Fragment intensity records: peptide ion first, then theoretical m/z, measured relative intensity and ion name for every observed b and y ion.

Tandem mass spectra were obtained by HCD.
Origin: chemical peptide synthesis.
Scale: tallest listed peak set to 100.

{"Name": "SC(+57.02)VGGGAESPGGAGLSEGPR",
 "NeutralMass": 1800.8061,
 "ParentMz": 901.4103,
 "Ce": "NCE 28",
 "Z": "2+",
 "peak_mz": [175.1190, 248.0699, 272.1717, 329.1932, 347.1384, 404.1598, 458.2358, 461.1813, 499.2567, 518.2028, 542.7727, 545.2678, 589.2399, 658.3519, 699.8340, 715.3734, 718.2825, 728.3448, 777.8790, 786.4105, 805.3145, 843.4319, 900.4534, 959.3887, 997.5061, 1084.5382, 1087.4473, 1213.5808, 1257.5529, 1284.6179, 1341.6393, 1398.6608, 1455.6823, 1554.7507],
 "intensity": [1, 27, 3, 13, 8, 5, 4, 2, 4, 4, 3, 11, 8, 2, 2, 12, 11, 6, 14, 4, 13, 6, 7, 1, 100, 46, 2, 22, 2, 10, 10, 11, 25, 6],
 "assignment": ["y_1", "b_2", "y_2", "y_3", "b_3", "b_4", "y_4", "b_5", "y_11^2", "b_6", "y_12^2", "y_5", "b_7", "y_6", "y_16^2", "y_7", "b_8", "y_17^2", "y_18^2", "y_8", "b_9", "y_9", "y_10", "b_11", "y_11", "y_12", "b_13", "y_13", "b_15", "y_14", "y_15", "y_16", "y_17", "y_18"]}

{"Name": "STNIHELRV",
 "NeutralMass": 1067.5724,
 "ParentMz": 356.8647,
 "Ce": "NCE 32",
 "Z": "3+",
 "peak_mz": [118.0863, 189.0870, 274.1874, 327.1901, 383.7321, 387.2714, 440.7536, 516.3140, 653.3729, 766.4570, 880.4999],
 "intensity": [10, 10, 11, 78, 8, 57, 5, 87, 100, 16, 3],
 "assignment": ["y_1", "b_2", "y_2", "y_5^2", "y_6^2", "y_3", "y_7^2", "y_4", "y_5", "y_6", "y_7"]}

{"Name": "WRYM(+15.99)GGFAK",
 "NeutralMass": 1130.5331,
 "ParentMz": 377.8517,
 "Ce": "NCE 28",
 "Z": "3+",
 "peak_mz": [147.1128, 183.1128, 211.6235, 218.1499, 240.1343, 253.6292, 343.1877, 365.2183, 384.1683, 395.1836, 422.2398, 473.2342, 479.2613, 506.2510, 626.2966, 653.2864, 767.3293, 789.3600, 914.3978],
 "intensity": [66, 5, 2, 31, 2, 2, 17, 13, 2, 2, 13, 100, 58, 12, 7, 2, 8, 5, 5],
 "assignment": ["y_1", "y_3^2", "y_4^2", "y_2", "y_5^2", "b_3^2", "b_2", "y_3", "b_6^2", "y_7^2", "y_4", "y_8^2", "y_5", "b_3", "y_6", "b_4", "b_6", "y_7", "b_7"]}

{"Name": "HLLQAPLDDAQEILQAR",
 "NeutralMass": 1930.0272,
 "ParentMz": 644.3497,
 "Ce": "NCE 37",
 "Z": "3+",
 "peak_mz": [175.1190, 246.1561, 246.6501, 251.1503, 282.1686, 330.6950, 364.2343, 374.2146, 487.2987, 492.2929, 502.2640, 537.7825, 563.3300, 600.3828, 660.3828, 666.3331, 729.4254, 773.4669, 857.4839, 888.4938, 928.5211, 1003.5208, 1043.5480, 1074.5579, 1158.5750, 1202.6165, 1271.6591, 1331.6591],
 "intensity": [17, 16, 4, 26, 4, 10, 10, 26, 54, 29, 1, 1, 100, 48, 3, 2, 54, 8, 32, 6, 12, 17, 7, 7, 10, 2, 2, 2],
 "assignment": ["y_1", "y_2", "b_4^2", "b_2", "b_5^2", "b_6^2", "b_3", "y_3", "y_4", "b_4", "b_9^2", "b_10^2", "b_5", "y_5", "b_6", "b_12^2", "y_6", "b_7", "y_7", "b_8", "y_8", "b_9", "y_9", "b_10", "y_10", "b_11", "y_11", "b_12"]}

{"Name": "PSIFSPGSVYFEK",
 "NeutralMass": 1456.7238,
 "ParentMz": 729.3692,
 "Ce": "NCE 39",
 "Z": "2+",
 "peak_mz": [147.1128, 185.0921, 276.1554, 298.1761, 423.2238, 445.2445, 463.7346, 532.2766, 586.2871, 685.3555, 686.3508, 772.3876, 773.3828, 829.4091, 926.4618, 1013.4938, 1160.5623, 1360.6783],
 "intensity": [24, 100, 15, 27, 24, 4, 4, 3, 37, 8, 4, 5, 2, 7, 31, 11, 4, 3],
 "assignment": ["y_1", "b_2", "y_2", "b_3", "y_3", "b_4", "y_8^2", "b_5", "y_4", "y_5", "b_7", "y_6", "b_8", "y_7", "y_8", "y_9", "y_10", "y_12"]}

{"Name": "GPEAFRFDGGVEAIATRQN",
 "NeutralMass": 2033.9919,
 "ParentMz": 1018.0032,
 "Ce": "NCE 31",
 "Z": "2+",
 "peak_mz": [155.0815, 261.1194, 284.1241, 355.1612, 417.2205, 502.2296, 518.2681, 589.3052, 631.7936, 658.3307, 667.3122, 702.3893, 723.8542, 759.3728, 767.3920, 773.4265, 805.3992, 840.9263, 876.4448, 887.9472, 902.4690, 920.4261, 940.9661, 951.9765, 977.4476, 989.4925, 1034.4690, 1058.5588, 1115.5803, 1133.5375, 1230.6073, 1262.5801, 1333.6172, 1377.6757, 1446.7012, 1517.7383],
 "intensity": [5, 8, 9, 7, 4, 4, 5, 11, 4, 12, 6, 5, 1, 2, 2, 26, 3, 2, 33, 23, 6, 100, 5, 19, 2, 4, 2, 4, 72, 5, 6, 14, 6, 8, 6, 5],
 "assignment": ["b_2", "y_2", "b_3", "b_4", "y_3", "b_5", "y_4", "y_5", "b_12^2", "b_6", "b_13^2", "y_6", "b_14^2", "b_15^2", "y_14^2", "y_7", "b_7", "y_15^2", "y_16^2", "b_17^2", "y_8", "b_8", "y_17^2", "b_18^2", "b_9", "y_18^2", "b_10", "y_10", "y_11", "b_11", "y_12", "b_12", "b_13", "y_13", "b_14", "b_15"]}

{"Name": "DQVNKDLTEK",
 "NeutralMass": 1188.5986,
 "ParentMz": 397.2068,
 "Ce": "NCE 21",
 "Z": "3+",
 "peak_mz": [147.1128, 244.0928, 245.6472, 276.1554, 350.6667, 367.2082, 377.2031, 424.2296, 473.7638, 490.2871, 605.3141, 700.3260, 733.4091, 847.4520],
 "intensity": [17, 54, 2, 7, 6, 9, 42, 54, 100, 12, 14, 11, 7, 3],
 "assignment": ["y_1", "b_2", "y_4^2", "y_2", "b_6^2", "y_6^2", "y_3", "y_7^2", "y_8^2", "y_4", "y_5", "b_6", "y_6", "y_7"]}

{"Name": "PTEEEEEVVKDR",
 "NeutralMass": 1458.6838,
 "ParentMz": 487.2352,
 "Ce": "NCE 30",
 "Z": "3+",
 "peak_mz": [175.1190, 199.1077, 259.1583, 290.1459, 308.6925, 373.2138, 418.2408, 437.7351, 457.1929, 502.2564, 517.3093, 566.7776, 586.2355, 616.3777, 631.2990, 681.8228, 715.2781, 745.4203, 844.3207, 874.4629, 1003.5055, 1132.5481],
 "intensity": [50, 30, 6, 15, 12, 13, 44, 8, 11, 10, 63, 25, 13, 24, 57, 100, 10, 17, 15, 15, 9, 10],
 "assignment": ["y_1", "b_2", "y_4^2", "y_2", "y_5^2", "y_6^2", "y_3", "y_7^2", "b_4", "y_8^2", "y_4", "y_9^2", "b_5", "y_5", "y_10^2", "y_11^2", "b_6", "y_6", "b_7", "y_7", "y_8", "y_9"]}

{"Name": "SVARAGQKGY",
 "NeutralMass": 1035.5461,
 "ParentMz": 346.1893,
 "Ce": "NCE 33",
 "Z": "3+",
 "peak_mz": [182.0812, 187.1077, 239.1026, 367.1976, 390.2116, 414.2459, 425.7301, 475.2643, 623.3148, 670.3631],
 "intensity": [73, 19, 50, 22, 3, 3, 100, 11, 6, 9],
 "assignment": ["y_1", "b_2", "y_2", "y_3", "y_7^2", "b_4", "y_8^2", "y_9^2", "y_6", "b_7"]}